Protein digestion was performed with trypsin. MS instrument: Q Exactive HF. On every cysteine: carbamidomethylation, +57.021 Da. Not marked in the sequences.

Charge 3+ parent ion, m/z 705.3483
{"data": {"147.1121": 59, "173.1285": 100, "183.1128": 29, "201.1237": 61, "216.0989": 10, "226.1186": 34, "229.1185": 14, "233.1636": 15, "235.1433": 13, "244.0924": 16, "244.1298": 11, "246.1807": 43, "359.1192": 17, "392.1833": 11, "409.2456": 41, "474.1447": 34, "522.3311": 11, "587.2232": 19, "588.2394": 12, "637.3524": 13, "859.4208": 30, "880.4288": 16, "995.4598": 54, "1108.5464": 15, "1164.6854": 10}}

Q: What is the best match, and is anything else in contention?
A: VTADKTNEFLDDQDLYVK
Confidence: 99%

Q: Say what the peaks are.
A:
- y1, 147.1121
- a2, 173.1285
- b2-H2O, 183.1128
- b2, 201.1237
- internal-TN, 216.0989
- internal-LD, 229.1185
- internal-NE, 244.0924
- internal-DK, 244.1298
- y2, 246.1807
- internal-DDQ, 359.1192
- internal-DLY, 392.1833
- y3, 409.2456
- internal-DDQD, 474.1447
- y4, 522.3311
- y5, 637.3524
- b8, 859.4208
- y7, 880.4288
- y8, 995.4598
- y9, 1108.5464